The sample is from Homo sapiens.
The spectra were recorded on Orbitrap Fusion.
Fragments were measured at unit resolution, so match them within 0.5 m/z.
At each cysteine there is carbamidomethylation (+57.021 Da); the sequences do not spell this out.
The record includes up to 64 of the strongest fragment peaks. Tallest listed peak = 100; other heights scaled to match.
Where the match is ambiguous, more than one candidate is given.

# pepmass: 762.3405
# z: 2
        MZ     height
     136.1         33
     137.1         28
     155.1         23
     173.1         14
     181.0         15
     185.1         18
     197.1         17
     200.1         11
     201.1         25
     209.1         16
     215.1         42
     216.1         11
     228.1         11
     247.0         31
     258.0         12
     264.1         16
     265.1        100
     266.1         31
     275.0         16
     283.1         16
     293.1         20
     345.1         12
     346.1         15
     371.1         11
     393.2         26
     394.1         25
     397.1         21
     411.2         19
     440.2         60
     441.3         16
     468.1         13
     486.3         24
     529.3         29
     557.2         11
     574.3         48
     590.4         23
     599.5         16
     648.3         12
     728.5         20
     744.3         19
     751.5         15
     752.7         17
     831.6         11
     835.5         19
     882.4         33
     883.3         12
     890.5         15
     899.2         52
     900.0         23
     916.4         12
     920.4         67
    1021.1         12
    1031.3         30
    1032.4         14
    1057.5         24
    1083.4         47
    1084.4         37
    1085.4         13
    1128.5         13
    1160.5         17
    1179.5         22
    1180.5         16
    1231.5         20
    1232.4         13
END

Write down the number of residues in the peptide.
Residue count: 12.

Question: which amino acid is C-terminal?
Lysine, symbol K.

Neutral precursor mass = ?
Take the m/z, subtract 1.00728, multiply what remains by 2, and you get 1522.666 Da.

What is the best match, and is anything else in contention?
- EYAEDDNIYQQK[Label:13C(6)15N(2)] (prob. 0.99)

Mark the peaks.
136.1 [imm. Y]; 155.1 [y1]; 265.1 [a2]; 275.0 [b2-H2O]; 283.1 [y2]; 293.1 [b2]; 346.1 [b3-H2O]; 393.2 [y3-H2O]; 411.2 [y3]; 557.2 [y4-NH3]; 574.3 [y4]; 916.4 [y7]; 1031.3 [y8]; 1032.4 [y8 iso1]; 1160.5 [y9]; 1231.5 [y10]; 1232.4 [y10 iso1]